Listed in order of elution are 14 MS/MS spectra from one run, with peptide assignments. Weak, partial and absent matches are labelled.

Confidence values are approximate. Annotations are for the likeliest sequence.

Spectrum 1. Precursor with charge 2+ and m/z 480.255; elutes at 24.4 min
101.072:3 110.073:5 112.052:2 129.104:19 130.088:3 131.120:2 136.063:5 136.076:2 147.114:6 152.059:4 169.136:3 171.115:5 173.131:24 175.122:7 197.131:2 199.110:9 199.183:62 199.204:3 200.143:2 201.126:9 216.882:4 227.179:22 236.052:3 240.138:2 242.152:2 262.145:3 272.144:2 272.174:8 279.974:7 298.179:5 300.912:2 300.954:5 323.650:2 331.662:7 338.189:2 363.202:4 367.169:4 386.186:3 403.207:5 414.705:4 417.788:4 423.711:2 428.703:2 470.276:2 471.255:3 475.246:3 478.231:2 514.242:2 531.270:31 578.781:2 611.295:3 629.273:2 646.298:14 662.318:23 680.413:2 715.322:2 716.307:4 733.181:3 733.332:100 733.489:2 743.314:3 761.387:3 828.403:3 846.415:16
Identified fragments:
y1+: 175.122
y3+: 403.207
y4+: 531.270
y5+: 646.298
y5++: 323.650
y6+: 733.332
y6++: 367.169
y7+: 846.415
y7++: 423.711
b2+: 227.179
y3-NH3+: 386.186
y4-NH3+: 514.242
y5-NH3+: 629.273
y6-H2O+: 715.322
y6-NH3+: 716.307
y7-H2O+: 828.403
y7-H2O++: 414.705
a2+: 199.183
precursor-H2O++: 471.255
int LS-CO: 173.131
int LS: 201.126
imm. Q: 101.072
Potential peptides: {"ILSN(deam)QNNR": 0.99}
Mods: deamidation on N4

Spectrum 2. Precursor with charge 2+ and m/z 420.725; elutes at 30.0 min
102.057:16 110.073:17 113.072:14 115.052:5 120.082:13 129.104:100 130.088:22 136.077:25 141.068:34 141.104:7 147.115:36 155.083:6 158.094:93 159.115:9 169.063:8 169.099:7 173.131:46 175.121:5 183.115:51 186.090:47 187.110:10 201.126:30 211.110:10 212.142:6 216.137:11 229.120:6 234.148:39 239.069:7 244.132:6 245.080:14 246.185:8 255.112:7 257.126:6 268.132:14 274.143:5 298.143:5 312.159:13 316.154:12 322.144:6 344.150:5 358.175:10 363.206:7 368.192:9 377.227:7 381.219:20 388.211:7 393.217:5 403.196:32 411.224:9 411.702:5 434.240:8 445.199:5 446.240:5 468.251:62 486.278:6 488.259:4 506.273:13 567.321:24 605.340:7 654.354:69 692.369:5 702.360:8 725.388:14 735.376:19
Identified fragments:
y1+: 147.115
y2+: 234.148
y3+: 381.219
y4+: 468.251
y5+: 567.321
y6+: 654.354
y7+: 725.388
b2+: 186.090
y1-H2O+: 129.104
y1-NH3+: 130.088
y2-H2O+: 216.137
y3-H2O+: 363.206
b2-NH3+: 169.063
b3-H2O+: 255.112
a2+: 158.094
int SV-CO: 159.115
int SV-H2O: 169.099
int SV: 187.110
int SVS: 274.143
int SFS: 322.144
imm. F: 120.082
Potential peptides: {"NASVSFSK selected as M+1": 0.99}
Mods: none

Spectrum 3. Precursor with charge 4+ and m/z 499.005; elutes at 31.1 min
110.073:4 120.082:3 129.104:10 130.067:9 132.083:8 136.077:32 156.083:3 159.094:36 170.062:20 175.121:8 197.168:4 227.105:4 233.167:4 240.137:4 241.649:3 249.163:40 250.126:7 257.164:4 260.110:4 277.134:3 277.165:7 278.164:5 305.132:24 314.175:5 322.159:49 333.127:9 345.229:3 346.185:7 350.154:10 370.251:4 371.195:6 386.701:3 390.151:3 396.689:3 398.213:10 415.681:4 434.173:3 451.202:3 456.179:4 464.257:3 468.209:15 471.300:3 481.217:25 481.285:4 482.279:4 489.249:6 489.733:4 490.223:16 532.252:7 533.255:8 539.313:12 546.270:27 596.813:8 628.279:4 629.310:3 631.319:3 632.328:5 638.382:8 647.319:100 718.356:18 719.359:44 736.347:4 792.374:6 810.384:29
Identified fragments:
y1+: 175.121
y3+: 345.229
y4++: 241.649
y5+: 539.313
y6+: 638.382
y11++: 596.813
y11+++: 398.213
b11++: 628.279
b2-NH3+: 227.105
imm. H: 110.073
Potential peptides: {"DKKPDSEPENDVVGHGLR selected as M+1": 0.80, "other": 0.20}

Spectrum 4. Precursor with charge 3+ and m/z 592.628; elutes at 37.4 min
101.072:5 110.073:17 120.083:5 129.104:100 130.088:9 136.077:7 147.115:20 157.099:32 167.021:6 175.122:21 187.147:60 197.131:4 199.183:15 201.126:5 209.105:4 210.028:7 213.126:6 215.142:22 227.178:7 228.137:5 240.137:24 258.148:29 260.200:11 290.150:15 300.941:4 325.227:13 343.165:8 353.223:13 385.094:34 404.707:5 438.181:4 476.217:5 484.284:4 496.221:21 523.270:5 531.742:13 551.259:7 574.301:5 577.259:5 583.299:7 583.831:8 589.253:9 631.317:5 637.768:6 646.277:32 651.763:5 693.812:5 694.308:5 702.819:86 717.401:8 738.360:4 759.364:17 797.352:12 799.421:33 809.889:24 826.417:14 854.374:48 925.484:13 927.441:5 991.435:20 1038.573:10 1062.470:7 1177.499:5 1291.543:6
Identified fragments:
y1+: 175.122
y2+: 290.150
y4+: 476.217
y5+: 577.259
y7+: 797.352
y8+: 854.374
y9+: 991.435
y9++: 496.221
y10+: 1062.470
y10++: 531.742
y11+: 1177.499
y11++: 589.253
y12+: 1291.543
y12++: 646.277
y13++: 702.819
y14++: 759.364
y15++: 809.889
b2+: 157.099
b3+: 258.148
y12-NH3++: 637.768
y13-H2O++: 693.812
y13-NH3++: 694.308
b3-H2O+: 240.137
b4-H2O+: 353.223
a2+: 129.104
int TI-CO: 187.147
int TI-H2O: 197.131
int II-CO: 199.183
int VT: 201.126
int AH: 209.105
int TI: 215.142
int II: 227.178
int IN: 228.137
int IND: 343.165
int NDAH: 438.181
imm. H: 110.073
imm. Y: 136.077
Potential peptides: {"GVTIINDAHGGYTGEDR selected as M+1": 0.99}
Mods: none

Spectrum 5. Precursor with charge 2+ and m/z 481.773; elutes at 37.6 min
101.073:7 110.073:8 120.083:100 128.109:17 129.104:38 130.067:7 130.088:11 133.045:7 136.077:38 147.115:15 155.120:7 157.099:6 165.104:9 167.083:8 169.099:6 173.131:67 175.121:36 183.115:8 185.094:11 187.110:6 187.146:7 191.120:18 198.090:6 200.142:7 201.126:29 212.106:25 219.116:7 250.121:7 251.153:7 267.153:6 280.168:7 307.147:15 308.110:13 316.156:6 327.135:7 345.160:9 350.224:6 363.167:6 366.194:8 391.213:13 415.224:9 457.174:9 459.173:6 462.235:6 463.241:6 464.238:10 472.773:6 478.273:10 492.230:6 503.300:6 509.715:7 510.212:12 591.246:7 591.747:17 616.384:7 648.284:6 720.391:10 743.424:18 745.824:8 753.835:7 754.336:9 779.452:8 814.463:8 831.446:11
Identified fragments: nothing assigned
Potential peptides: no reliable match

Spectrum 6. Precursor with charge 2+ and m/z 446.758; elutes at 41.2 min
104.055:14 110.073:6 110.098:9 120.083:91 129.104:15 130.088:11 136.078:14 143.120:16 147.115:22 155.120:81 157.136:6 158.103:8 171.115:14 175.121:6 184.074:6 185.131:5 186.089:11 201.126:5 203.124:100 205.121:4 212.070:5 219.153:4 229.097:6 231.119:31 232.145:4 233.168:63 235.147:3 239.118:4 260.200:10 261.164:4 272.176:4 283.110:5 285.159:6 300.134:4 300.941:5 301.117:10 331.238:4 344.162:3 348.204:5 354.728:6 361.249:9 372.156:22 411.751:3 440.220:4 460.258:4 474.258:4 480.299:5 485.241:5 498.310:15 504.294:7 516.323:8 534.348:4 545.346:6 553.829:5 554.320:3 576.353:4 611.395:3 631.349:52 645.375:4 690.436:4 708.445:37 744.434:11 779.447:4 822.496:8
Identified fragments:
y1+: 147.115
y2+: 260.200
y3+: 331.238
y5+: 516.323
y6+: 631.349
y7+: 744.434
b2+: 261.164
y1-H2O+: 129.104
y1-NH3+: 130.088
a2+: 233.168
int DAN: 301.117
int DANA: 372.156
imm. F: 120.083
Potential peptides: {"FIDANALK selected as M+1": 0.99}
Mods: none

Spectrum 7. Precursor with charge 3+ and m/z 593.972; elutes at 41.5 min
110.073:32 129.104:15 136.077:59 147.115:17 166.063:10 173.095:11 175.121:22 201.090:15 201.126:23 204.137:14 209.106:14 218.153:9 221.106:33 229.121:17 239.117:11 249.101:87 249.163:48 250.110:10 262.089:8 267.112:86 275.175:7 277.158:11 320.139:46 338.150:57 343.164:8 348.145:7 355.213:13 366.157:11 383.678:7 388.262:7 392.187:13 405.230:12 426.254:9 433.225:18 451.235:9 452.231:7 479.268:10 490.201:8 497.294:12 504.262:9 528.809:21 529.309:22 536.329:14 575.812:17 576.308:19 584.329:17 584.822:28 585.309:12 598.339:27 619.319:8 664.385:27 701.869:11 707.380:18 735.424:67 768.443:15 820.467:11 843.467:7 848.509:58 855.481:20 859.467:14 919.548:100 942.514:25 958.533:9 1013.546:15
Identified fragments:
y1+: 147.115
y2+: 218.153
y3+: 355.213
y4+: 426.254
y5+: 497.294
y6+: 598.339
y8+: 768.443
y9+: 855.481
y10+: 942.514
y11+: 1013.546
b2+: 277.158
b3+: 392.187
b5+: 619.319
y1-H2O+: 129.104
y2-NH3+: 201.126
a2+: 249.163
int DLN: 343.164
int DLNM(ox): 490.201
imm. H: 110.073
imm. Y: 136.077
Potential peptides: {"LYDLNM(ox)ASSGLTAAHAK selected as M+1": 0.99}
Mods: oxidation on M6

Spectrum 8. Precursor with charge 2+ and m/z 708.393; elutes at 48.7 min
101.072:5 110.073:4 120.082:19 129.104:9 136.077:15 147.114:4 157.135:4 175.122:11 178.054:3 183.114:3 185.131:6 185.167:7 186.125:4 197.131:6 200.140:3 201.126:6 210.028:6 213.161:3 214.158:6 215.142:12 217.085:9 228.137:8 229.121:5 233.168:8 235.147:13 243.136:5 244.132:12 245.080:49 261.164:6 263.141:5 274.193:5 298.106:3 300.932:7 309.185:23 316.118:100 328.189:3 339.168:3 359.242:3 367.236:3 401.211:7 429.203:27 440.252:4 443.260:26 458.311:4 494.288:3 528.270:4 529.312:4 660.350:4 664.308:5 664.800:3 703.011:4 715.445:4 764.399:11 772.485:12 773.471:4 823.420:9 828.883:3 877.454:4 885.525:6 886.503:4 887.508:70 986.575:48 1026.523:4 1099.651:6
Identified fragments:
y1+: 175.122
y3+: 359.242
y4+: 458.311
y7+: 715.445
y8+: 772.485
y9+: 887.508
y10+: 986.575
y11+: 1099.651
b2+: 245.080
b3+: 316.118
b4+: 429.203
b5+: 528.270
b3-H2O+: 298.106
a2+: 217.085
int AL-CO: 157.135
int AL: 185.131
int LV-CO: 185.167
int LV: 213.161
int LVN(deam): 328.189
Potential peptides: {"DEALVN(deam)GSAVVLAR selected as M+1": 0.90}
Mods: deamidation on N6

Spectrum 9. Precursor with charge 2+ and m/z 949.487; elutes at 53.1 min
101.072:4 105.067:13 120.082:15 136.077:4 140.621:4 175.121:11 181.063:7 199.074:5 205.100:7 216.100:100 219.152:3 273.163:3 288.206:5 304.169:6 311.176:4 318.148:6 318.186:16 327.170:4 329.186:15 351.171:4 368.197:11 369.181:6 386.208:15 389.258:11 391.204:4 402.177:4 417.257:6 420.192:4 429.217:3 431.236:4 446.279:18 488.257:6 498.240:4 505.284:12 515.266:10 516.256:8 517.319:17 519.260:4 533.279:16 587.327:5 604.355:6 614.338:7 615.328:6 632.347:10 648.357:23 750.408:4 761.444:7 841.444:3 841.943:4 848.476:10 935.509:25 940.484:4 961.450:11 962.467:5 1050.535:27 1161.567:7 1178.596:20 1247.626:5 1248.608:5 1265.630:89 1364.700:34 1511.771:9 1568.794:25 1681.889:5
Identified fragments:
y1+: 175.121
y2+: 288.206
y3+: 389.258
y4+: 446.279
y5+: 517.319
y6+: 648.357
y7+: 761.444
y8+: 848.476
y9+: 935.509
y10+: 1050.535
y11+: 1178.596
y12+: 1265.630
y13+: 1364.700
y14+: 1511.771
y15+: 1568.794
y16+: 1681.889
y16++: 841.444
b2+: 216.100
b3+: 329.186
b4+: 386.208
b5+: 533.279
b6+: 632.347
b9+: 962.467
y11-NH3+: 1161.567
y12-H2O+: 1247.626
y12-NH3+: 1248.608
b2-NH3+: 199.074
b3-H2O+: 311.176
b4-H2O+: 368.197
b4-NH3+: 369.181
b5-H2O+: 515.266
b5-NH3+: 516.256
b6-H2O+: 614.338
a5+: 505.284
a6+: 604.355
precursor-NH3++: 940.484
int GF: 205.100
int GFV: 304.169
int IGF: 318.186
int GFVS: 391.204
int IGFV: 417.257
imm. Q: 101.072
imm. F: 120.082
y16++ 13C: 841.943
Potential peptides: {"SQIGFVSQDSSIMAGTIR selected as M+1": 0.99}
Mods: none

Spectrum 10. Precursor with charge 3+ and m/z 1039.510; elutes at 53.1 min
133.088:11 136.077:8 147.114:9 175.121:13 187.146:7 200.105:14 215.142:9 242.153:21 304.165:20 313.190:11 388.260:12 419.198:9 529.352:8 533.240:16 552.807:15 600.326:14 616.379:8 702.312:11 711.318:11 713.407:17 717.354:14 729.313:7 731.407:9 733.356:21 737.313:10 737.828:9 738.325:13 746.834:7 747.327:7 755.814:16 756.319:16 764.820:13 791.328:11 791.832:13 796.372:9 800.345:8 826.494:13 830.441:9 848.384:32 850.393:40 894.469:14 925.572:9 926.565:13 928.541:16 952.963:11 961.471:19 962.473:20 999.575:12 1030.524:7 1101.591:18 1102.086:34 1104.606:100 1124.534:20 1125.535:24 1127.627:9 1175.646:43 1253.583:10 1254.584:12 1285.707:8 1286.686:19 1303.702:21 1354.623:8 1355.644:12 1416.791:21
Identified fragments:
y1+: 175.121
y2+: 304.165
y4+: 533.240
y6+: 733.356
y7+: 848.384
y8+: 961.471
y9+: 1124.534
y10+: 1253.583
y11+: 1354.623
b5+: 600.326
b6+: 713.407
b7+: 826.494
imm. Y: 136.077
y8+ 13C: 962.473
y9+ 13C: 1125.535
y10+ 13C: 1254.584
Potential peptides: {"YLSHVIIVNNM(ox)STDGTTEYLDSLNDER selected as M+1": 0.80, "other": 0.20}

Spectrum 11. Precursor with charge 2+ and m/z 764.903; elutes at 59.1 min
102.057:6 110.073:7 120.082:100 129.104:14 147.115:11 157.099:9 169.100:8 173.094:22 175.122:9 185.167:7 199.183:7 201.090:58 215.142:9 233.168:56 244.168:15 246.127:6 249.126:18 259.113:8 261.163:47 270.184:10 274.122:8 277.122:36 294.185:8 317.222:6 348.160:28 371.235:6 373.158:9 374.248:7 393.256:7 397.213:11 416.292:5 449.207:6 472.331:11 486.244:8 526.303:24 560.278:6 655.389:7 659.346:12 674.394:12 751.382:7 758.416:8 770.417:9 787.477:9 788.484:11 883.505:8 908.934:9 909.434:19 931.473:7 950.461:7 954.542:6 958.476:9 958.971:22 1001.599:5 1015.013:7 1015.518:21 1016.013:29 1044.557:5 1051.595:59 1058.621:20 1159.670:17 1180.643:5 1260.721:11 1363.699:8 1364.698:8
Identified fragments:
y1+: 147.115
y2+: 294.185
y3+: 393.256
y5+: 655.389
y6+: 770.417
y7+: 883.505
y8+: 954.542
y9+: 1051.595
y9++: 526.303
y10+: 1180.643
b2+: 201.090
b3+: 348.160
y1-H2O+: 129.104
a2+: 173.094
int PALD: 397.213
int PALDY: 560.278
int PALDYV: 659.346
imm. E: 102.057
imm. F: 120.082
Potential peptides: {"AEFEPALDYVVFK selected as M+1": 0.99}
Mods: none

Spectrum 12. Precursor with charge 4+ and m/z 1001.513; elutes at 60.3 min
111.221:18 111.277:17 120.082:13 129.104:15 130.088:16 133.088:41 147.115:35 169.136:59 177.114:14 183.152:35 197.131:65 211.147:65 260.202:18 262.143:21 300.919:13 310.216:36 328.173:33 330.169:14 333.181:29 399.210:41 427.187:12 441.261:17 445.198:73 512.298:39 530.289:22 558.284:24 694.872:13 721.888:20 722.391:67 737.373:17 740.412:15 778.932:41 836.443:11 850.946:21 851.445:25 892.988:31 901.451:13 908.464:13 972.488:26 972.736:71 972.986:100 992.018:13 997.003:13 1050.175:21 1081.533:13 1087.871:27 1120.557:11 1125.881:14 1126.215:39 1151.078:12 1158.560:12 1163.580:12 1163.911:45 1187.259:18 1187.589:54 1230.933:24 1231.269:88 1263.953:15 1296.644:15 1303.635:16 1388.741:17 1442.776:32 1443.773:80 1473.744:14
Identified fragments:
y1+: 147.115
y2+: 262.143
y3+: 333.181
y11+: 1303.635
y13+: 1473.744
y13++: 737.373
y29+++: 1125.881
y30+++: 1163.580
y31+++: 1187.259
y32+++: 1230.933
y33+++: 1263.953
y34++++: 972.488
b2+: 211.147
b3+: 310.216
b4+: 441.261
b5+: 512.298
b7+: 740.412
b15++: 850.946
y1-H2O+: 129.104
y1-NH3+: 130.088
a2+: 183.152
int PVM: 328.173
int DIT: 330.169
int PVMA: 399.210
imm. F: 120.082
b15++ 13C: 851.445
y34++++ 13C: 972.736
y34++++ 13C2: 972.986
y29+++ 13C: 1126.215
y30+++ 13C: 1163.911
y31+++ 13C: 1187.589
y32+++ 13C: 1231.269
Potential peptides: {"IPVMAIDITNFRDDVLNQEDNLGLNEEEKNNIADK selected as M+3": 0.65, "IPVMAIDITN(deam)FRDDVLNQEDNLGLNEEEKNNIADK selected as M+2": 0.20, "other": 0.15}
The extra dalton could be deamidation or an isotope peak.

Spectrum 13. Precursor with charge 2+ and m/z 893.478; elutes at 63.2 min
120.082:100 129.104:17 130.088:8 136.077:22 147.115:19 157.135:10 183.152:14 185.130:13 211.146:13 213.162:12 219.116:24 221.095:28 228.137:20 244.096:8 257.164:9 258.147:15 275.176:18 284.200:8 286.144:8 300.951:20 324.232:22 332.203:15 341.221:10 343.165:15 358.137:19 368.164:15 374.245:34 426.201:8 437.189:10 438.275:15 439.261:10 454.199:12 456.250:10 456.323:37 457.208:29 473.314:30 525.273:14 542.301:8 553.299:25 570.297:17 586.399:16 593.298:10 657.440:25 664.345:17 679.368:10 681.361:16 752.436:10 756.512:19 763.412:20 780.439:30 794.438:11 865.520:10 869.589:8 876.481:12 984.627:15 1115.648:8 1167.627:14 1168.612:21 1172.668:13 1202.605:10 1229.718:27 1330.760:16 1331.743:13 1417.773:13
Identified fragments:
y1+: 147.115
y2+: 275.176
y3+: 374.245
y4+: 473.314
y5+: 586.399
y6+: 657.440
y7+: 756.512
y8+: 869.589
y9+: 984.627
y10+: 1115.648
y11+: 1172.668
y12+: 1229.718
y13+: 1330.760
y14+: 1417.773
b2+: 221.095
b3+: 368.164
y1-H2O+: 129.104
y1-NH3+: 130.088
y2-H2O+: 257.164
y2-NH3+: 258.147
b4-H2O+: 437.189
int IVA: 284.200
imm. F: 120.082
imm. Y: 136.077
Potential peptides: {"YGFSTGGMDIVALVVQK selected as M+1": 0.99}
Mods: none

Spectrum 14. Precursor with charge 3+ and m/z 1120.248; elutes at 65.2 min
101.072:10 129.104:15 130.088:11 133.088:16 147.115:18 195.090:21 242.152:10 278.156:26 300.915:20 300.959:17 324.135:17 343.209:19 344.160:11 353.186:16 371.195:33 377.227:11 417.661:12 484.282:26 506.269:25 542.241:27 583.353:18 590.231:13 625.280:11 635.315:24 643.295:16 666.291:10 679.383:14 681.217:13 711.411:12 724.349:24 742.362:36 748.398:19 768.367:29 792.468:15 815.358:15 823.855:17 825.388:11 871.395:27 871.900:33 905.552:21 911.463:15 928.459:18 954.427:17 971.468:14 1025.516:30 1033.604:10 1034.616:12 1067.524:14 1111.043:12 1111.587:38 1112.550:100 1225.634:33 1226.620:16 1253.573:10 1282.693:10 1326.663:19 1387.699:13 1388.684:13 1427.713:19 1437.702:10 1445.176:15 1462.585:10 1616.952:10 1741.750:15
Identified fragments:
y1+: 147.115
y6+: 768.367
y8+: 954.427
y9+: 1067.524
y11+: 1253.573
y15++: 871.395
y26++: 1387.699
b3+: 371.195
b4+: 484.282
b5+: 583.353
b7+: 711.411
y1-H2O+: 129.104
y1-NH3+: 130.088
b3-H2O+: 353.186
int GAL: 242.152
imm. Q: 101.072
y15++ 13C: 871.900
Potential peptides: {"ELQLVGAPDKPGALILPEN(deam)FGEIGEPFDFDK selected as M+2": 0.90}
Mods: deamidation on N19

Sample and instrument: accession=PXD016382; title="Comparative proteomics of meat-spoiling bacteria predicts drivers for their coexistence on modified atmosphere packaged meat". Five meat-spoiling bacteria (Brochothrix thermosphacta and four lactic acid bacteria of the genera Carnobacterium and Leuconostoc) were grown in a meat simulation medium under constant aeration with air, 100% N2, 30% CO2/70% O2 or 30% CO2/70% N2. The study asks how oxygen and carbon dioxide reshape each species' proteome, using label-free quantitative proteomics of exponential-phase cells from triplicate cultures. Proteolysis: trypsin. Note that the data were acquired on Q Exactive HF-X with HCD fragmentation.